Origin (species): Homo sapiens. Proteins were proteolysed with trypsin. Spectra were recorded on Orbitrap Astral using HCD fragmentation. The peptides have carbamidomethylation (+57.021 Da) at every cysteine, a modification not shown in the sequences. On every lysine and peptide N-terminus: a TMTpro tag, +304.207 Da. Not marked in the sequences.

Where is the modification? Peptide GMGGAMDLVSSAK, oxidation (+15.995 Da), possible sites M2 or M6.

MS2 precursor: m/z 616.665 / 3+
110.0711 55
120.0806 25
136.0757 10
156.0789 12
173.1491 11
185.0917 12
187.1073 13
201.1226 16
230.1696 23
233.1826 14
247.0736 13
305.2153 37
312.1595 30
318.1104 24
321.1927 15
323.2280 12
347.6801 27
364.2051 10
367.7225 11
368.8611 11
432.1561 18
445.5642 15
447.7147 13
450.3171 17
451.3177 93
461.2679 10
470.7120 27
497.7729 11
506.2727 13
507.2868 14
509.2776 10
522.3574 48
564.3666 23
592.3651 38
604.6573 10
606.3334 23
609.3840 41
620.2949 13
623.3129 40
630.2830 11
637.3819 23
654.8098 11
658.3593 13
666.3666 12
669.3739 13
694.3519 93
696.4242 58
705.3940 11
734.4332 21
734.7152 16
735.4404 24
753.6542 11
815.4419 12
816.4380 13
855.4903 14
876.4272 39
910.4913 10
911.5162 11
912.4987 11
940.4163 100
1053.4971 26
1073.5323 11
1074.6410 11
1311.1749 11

The modification must be on M2, not on M6, to fit b(2) at 509.2776, b(4) at 623.3129 and b(5) at 694.3519. Position of the modification: M2. Written out: GM[Oxidation]GGAMDLVSSAK.

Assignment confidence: high
Annotated peaks: whole tag = 305.2153; internal AMD = 318.1104; y(1) = 451.3177; b(2) = 509.2776; y(2) = 522.3574; y(3)-NH3 = 592.3651; y(3) = 609.3840; b(4) = 623.3129; b(5) = 694.3519; y(4) = 696.4242; b(7) = 940.4163; b(8) = 1053.4971